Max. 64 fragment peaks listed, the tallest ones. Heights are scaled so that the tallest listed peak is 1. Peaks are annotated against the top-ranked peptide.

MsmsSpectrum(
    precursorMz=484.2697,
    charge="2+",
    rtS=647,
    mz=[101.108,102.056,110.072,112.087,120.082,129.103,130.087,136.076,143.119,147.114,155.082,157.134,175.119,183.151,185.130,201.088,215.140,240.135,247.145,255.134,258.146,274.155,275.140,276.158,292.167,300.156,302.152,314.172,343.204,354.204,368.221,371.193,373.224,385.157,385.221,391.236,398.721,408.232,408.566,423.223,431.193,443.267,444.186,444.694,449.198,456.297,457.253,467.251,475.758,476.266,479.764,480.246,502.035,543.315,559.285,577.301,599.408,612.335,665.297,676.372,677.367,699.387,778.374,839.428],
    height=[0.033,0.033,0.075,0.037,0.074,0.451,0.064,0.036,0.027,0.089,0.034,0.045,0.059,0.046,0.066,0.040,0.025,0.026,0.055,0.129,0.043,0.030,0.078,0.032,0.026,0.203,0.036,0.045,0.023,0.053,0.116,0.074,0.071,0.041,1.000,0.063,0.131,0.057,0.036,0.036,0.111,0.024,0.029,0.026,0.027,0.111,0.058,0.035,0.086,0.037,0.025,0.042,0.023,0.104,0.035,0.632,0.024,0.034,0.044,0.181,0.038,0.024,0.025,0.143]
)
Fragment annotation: a1 101.108; immonium E 102.056; immonium F 120.082; y1-H2O 129.103; y1-NH3 130.087; immonium Y 136.076; y1 147.114; y2-H2O 258.146; b2-H2O 274.155; b2-NH3 275.140; y2 276.158; b2 292.167; int(PGF) 302.152; b3-H2O 373.224; b3 391.236; y3 423.223; int(PGFE) 431.193; precursor-NH3 2+ 475.758; y4 480.246; y5-H2O 559.285; y5 577.301; y6 676.372; y7 839.428
Sequences that fit:
#1 KYVPGFEK (0.99)
Elemental formula: C47H70N10O12
Monoisotopic mass: 966.5175 Da
Backbone bonds with an ion: 7 of 7
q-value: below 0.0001
Neutral mass: 966.525 Da

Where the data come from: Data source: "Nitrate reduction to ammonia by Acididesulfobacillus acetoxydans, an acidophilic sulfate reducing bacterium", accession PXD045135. The sample derives from Acididesulfobacillus acetoxydans. Sample conditions: strain: DSM 29876; material: cells; medium: anoxic basal medium with glycerol and yeast extract; time: mid-exponential phase; treatment: sulfate as electron acceptor (20 mM sulfate). The protease here was trypsin. Instrument: Orbitrap Exploris 480; fragmentation: HCD.